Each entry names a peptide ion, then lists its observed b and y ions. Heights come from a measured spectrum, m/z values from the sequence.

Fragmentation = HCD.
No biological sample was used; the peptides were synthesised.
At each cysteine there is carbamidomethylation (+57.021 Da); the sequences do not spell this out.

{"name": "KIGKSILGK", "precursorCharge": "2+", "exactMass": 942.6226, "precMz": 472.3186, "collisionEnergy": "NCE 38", "MZ": [147.113,204.134,242.186,299.208,317.218,430.302,517.334,702.451,815.535], "i": [100,31,13,12,47,5,10,33,15], "ion": ["y1","y2","b2","b3","y3","y4","y5","y7","y8"]}

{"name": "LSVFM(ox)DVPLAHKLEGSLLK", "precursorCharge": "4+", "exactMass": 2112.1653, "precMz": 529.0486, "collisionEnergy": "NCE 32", "MZ": [147.113,187.144,201.123,260.197,300.192,373.281,435.934,444.282,447.260,468.957,512.811,517.334,548.330,556.311,594.296,604.872,605.334,638.357,646.377,653.398,702.932,709.323,759.461,760.446,808.391,833.963,887.556,907.498,1024.615,1095.652,1305.789], "i": [6,1,11,3,2,1,28,1,4,1,6,3,12,2,3,8,16,2,4,100,5,19,6,10,1,5,4,4,2,2,1], "ion": ["y1","y3++","b2","y2","b3","y3","y12+++","y8++","b4","y13+++","y9++","y5","y10++","y15+++","b5","y11++","y16+++","y17+++","y6","y12++","y13++","b6","y7","y14++","b7","y15++","y8","y16++","y9","y10","y12"]}

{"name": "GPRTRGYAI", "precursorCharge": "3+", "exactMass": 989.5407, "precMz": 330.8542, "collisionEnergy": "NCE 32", "MZ": [132.102,155.081,203.139,284.669,311.183,313.180,366.202,394.712,412.230,430.230,568.331,625.353,788.416], "i": [60,4,5,37,7,96,4,100,2,33,3,7,36], "ion": ["y1","b2","y2","b5++","b3","b6++","y3","b7++","b4","b8++","b5","b6","b7"]}

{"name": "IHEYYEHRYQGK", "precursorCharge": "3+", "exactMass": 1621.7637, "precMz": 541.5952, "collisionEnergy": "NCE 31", "MZ": [147.113,204.134,251.150,326.182,332.193,380.193,394.712,459.233,486.714,495.256,540.765,543.256,564.765,622.296,646.296,651.357,686.818,706.320,710.326,738.836,755.347,788.416,835.362,917.459,1080.522,1243.585,1372.628], "i": [6,10,66,1,2,15,38,4,1,4,15,2,2,30,1,6,100,1,3,3,26,7,2,3,3,2,1], "ion": ["y1","y2","b2","y5++","y3","b3","y6++","y7++","b7++","y4","y8++","b4","b8++","y9++","b9++","y5","y10++","b5","b10++","b11++","y11++","y6","b6","y7","y8","y9","y10"]}

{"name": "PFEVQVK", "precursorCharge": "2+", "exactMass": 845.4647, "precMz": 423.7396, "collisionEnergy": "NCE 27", "MZ": [147.113,245.128,246.181,374.171,375.213,473.239,473.308,601.298,602.351,700.366,749.419], "i": [17,22,9,12,1,6,20,10,75,4,100], "ion": ["y1","b2","y2","b3","y6++","b4","y4","b5","y5","b6","y6"]}

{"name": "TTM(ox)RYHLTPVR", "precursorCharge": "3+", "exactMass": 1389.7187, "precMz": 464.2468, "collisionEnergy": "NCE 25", "MZ": [175.119,186.124,203.103,236.648,274.187,293.190,361.719,371.240,403.684,443.251,460.226,472.288,510.750,521.301,559.277,585.372,594.819,608.811,645.343,669.302,722.431,806.361,1020.493], "i": [9,3,7,1,1,1,4,34,39,100,28,51,20,2,1,36,26,4,10,3,2,10,1], "ion": ["y1","y3++","b2","y4++","y2","y5++","y6++","y3","b6++","y7++","b7++","y4","b8++","y8++","b9++","y5","y9++","b10++","y10++","b5","y6","b6","b8"]}

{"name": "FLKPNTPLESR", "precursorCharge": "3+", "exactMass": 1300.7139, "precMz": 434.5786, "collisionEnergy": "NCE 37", "MZ": [175.119,261.160,262.151,301.169,351.203,351.693,389.255,391.194,457.241,504.278,521.288,564.308,600.350,601.330,701.398,702.378,816.421,913.474], "i": [27,10,79,17,1,1,2,55,3,68,4,2,5,100,5,9,8,21], "ion": ["y1","b2","y2","y5++","b6++","y6++","b3","y3","y8++","y4","y9++","b10++","b5","y5","b6","y6","y7","y8"]}

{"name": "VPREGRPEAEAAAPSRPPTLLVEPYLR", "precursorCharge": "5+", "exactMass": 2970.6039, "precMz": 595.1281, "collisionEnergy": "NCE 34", "MZ": [175.119,197.128,274.663,288.203,348.201,353.230,374.528,388.719,451.266,461.249,482.272,496.767,546.651,548.319,558.961,561.289,591.311,596.807,632.326,649.379,657.345,667.844,677.362,695.040,727.395,732.734,765.757,770.946,776.430,808.771,819.472,837.937,854.991,889.514,890.509,1002.598,1042.056,1098.598,1297.751], "i": [17,1,23,8,3,1,1,1,11,4,1,3,1,100,3,23,1,34,60,2,25,20,28,65,3,62,17,3,19,7,41,1,3,3,2,1,1,1,2], "ion": ["y1","b2","y4++","y2","b6++","b3","b10+++","y6++","y3","b8++","b4","b9++","y14+++","y4","b16+++","b10++","b17+++","b11++","b12++","y11++","b19+++","b13++","y5","b20+++","y20+++","b21+++","b22+++","y13++","y6","b23+++","y14++","b16++","y15++","y7","y16++","y8","b20++","b21++","y11"]}

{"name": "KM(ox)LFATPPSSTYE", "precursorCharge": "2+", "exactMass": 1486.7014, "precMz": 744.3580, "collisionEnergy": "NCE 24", "MZ": [148.060,276.138,311.124,389.222,403.217,412.171,451.744,495.260,499.203,536.290,538.776,586.235,589.300,607.327,670.831,683.288,708.375,780.341,805.428,881.389,902.480,952.426,989.512,1076.544,1099.494,1177.592,1340.656], "i": [5,1,31,3,1,4,2,5,3,6,1,1,5,12,6,6,76,100,4,11,1,2,8,6,1,14,1], "ion": ["y1","b2","y2","b3","b7++","y3","b8++","b9++","y4","b4","b10++","y5","b11++","b5","b12++","y6","b6","y7","b7","y8","b8","y9","b9","b10","y10","b11","b12"]}

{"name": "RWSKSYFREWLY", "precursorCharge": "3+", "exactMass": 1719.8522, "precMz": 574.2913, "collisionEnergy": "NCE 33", "MZ": [182.081,295.165,323.177,430.220,556.293,558.315,620.815,713.854,770.396,913.457,1076.520], "i": [100,16,8,11,21,15,59,96,63,16,10], "ion": ["y1","y2","b5++","b3","b8++","b4","b9++","b10++","b11++","y6","y7"]}

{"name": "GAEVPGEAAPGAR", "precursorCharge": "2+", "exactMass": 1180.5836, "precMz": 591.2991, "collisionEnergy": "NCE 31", "MZ": [129.066,175.119,258.108,357.177,400.230,413.214,454.230,462.749,471.267,511.251,527.270,542.305,671.347,728.369,825.421,924.490], "i": [17,3,44,7,7,37,1,3,4,4,1,7,3,9,100,2], "ion": ["b2","y1","b3","b4","y4","y9++","b5","y10++","y5","b6","y11++","y6","y7","y8","y9","y10"]}

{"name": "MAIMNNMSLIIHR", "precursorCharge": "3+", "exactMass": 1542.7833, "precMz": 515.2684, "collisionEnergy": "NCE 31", "MZ": [175.119,203.085,213.135,269.677,312.178,316.169,369.735,425.262,435.255,492.276,538.346,549.298,561.252,614.818,651.430,671.360,675.295,706.879,738.462,806.336,869.503,983.545,1097.588,1228.629], "i": [32,54,3,5,35,19,2,56,3,7,56,21,4,31,42,21,12,11,100,3,28,21,25,10], "ion": ["y1","b2","y3++","y4++","y2","b3","y6++","y3","y7++","y8++","y4","y9++","b5","y10++","y5","y11++","b6","y12++","y6","b7","y7","y8","y9","y10"]}

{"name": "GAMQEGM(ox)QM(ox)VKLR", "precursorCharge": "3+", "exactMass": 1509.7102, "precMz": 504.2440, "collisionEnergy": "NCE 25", "MZ": [129.066,175.119,260.106,288.203,388.165,416.298,469.252,497.762,517.208,562.284,626.313,691.833], "i": [11,9,32,4,4,3,9,73,3,100,84,47], "ion": ["b2","y1","b3","y2","b4","y3","y7++","y8++","b5","y9++","y10++","y11++"]}